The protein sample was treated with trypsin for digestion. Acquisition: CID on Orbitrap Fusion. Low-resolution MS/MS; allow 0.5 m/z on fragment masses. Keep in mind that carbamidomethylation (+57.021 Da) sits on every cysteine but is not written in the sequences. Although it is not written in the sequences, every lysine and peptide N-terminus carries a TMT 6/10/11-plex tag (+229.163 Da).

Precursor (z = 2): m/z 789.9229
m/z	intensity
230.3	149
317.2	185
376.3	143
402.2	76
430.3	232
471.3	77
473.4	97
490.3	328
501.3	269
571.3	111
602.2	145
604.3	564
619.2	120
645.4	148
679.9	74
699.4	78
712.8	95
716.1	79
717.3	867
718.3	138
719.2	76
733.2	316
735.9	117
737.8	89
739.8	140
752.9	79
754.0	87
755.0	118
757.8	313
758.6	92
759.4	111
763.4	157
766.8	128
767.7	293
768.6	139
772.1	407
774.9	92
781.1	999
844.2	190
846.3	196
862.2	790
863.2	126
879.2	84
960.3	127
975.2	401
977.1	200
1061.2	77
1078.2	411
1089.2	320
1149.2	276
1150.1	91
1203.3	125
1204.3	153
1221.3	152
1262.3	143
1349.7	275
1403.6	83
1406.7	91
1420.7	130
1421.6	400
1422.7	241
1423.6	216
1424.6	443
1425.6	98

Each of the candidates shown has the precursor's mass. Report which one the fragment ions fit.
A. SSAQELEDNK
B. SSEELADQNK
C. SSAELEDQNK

C, namely SSAELEDQNK. Per candidate, the matched b and y ions number 6 for A, 8 for B and 12 for C.

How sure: 0.99
Annotation:
prec-H2O++	781.1
b5	717.3
y5	862.2
b4	604.3
y6	975.2
y2	490.3
b8	1089.2
y4	733.2
b6	846.3
y5-H2O	844.2
b1	317.2
y9	1262.3
b5 isotope	718.3
y5 isotope	863.2
b9	1203.3
y4-NH3	716.1
b5-H2O	699.4
a8	1061.2